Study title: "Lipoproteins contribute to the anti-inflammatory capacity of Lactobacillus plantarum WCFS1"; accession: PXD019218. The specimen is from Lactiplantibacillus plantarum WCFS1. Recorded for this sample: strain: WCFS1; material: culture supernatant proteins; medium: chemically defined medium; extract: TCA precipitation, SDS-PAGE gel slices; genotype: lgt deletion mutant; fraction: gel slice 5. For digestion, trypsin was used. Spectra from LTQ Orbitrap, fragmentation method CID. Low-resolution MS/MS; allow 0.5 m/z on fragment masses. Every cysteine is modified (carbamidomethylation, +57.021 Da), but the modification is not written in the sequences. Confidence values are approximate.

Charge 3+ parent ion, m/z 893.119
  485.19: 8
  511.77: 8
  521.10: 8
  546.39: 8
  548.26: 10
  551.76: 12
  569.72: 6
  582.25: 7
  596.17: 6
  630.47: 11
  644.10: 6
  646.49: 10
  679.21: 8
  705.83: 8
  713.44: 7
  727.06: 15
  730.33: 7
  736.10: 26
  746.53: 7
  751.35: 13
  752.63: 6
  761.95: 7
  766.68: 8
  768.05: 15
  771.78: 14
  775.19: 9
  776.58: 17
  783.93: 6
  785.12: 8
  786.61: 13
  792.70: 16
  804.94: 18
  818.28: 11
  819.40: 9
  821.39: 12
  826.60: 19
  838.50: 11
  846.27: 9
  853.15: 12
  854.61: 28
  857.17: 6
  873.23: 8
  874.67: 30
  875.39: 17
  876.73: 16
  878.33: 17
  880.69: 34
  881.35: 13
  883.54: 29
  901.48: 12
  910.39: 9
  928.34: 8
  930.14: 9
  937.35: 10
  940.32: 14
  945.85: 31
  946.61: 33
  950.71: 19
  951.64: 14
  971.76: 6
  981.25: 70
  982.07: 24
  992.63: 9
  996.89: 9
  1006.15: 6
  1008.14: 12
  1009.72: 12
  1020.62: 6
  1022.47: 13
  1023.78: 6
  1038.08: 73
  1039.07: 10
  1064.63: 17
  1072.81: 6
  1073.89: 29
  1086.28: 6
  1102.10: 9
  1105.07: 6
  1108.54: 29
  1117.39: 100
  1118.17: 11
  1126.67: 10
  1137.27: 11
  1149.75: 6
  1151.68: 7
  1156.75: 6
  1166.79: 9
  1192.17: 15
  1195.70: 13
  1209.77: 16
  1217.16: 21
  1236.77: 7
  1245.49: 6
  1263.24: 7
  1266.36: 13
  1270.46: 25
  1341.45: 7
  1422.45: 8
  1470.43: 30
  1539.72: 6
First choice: AGDTVSAIAADHN(+0.98)TTIDAIQQANHLK selected as M+1
Confidence in the match: 90%
Lower-ranked matches: -
Elemental formula: C112H182N34O42 | Intensity explained: 29% | Cleavages seen: 14 of 25 | Protein match: Extracellular transglycosylase (lp_0304, F9UTQ8) | Protein positions: 33-58 | Residues whose order the peaks leave open: A1-D3, H12-N13, T14-I16, A18-I19, A22-K26
Marked peaks: 582.25 [y5]; 727.06 [y13^2]; 821.39 [y7-NH3]; 838.50 [y7]; 853.15 [y15^2]; 910.39 [y16^2]; 945.85 [y17^2]; 981.25 [y18^2]; 1022.47 [y9]; 1038.08 [y19^2]; 1073.89 [y20^2]; 1117.39 [y21^2]; 1166.79 [y22^2]; 1217.16 [y23^2]; 1539.72 [b16]